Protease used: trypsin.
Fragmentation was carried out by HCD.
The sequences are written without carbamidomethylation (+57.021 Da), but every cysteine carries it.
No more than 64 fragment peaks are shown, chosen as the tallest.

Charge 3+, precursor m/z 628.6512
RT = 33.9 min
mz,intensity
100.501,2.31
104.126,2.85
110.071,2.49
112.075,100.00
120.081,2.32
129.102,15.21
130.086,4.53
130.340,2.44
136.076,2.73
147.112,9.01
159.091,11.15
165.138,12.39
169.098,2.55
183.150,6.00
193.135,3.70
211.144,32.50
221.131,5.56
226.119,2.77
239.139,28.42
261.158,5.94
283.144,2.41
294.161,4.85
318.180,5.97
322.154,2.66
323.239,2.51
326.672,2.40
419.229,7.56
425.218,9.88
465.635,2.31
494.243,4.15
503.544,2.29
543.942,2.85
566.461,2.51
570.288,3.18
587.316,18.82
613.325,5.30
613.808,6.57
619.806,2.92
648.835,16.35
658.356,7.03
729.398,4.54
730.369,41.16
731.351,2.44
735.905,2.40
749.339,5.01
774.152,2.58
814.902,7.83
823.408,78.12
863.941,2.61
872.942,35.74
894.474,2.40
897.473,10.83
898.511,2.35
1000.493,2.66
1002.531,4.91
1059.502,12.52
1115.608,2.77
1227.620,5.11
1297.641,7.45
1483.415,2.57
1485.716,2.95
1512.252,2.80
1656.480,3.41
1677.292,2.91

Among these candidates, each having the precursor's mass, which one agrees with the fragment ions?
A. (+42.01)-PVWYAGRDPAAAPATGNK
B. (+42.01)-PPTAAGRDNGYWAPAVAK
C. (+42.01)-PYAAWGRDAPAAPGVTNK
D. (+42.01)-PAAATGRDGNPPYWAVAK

(+42.01)-PVWYAGRDPAAAPATGNK, choice A. Matched b and y fragment ions: 19 for A, 2 for B, 3 for C and 2 for D.

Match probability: 99%
Explained peaks:
112.075: a1
129.102: y1-H2O
130.086: y1-NH3
136.076: Y immonium
147.112: y1
159.091: W immonium
169.098: int PA
211.144: a2
221.131: b2-H2O
239.139: b2
261.158: y2
294.161: y6++
318.180: y3
419.229: y4
425.218: b3
494.243: b8++
570.288: y6-NH3
587.316: y6
613.325: y13++
613.808: b11++
648.835: y14++
658.356: y7
729.398: y8
730.369: y15++
814.902: y16-NH3++
823.408: y16++
863.941: y17-H2O++
872.942: y17++
897.473: y10
1297.641: b12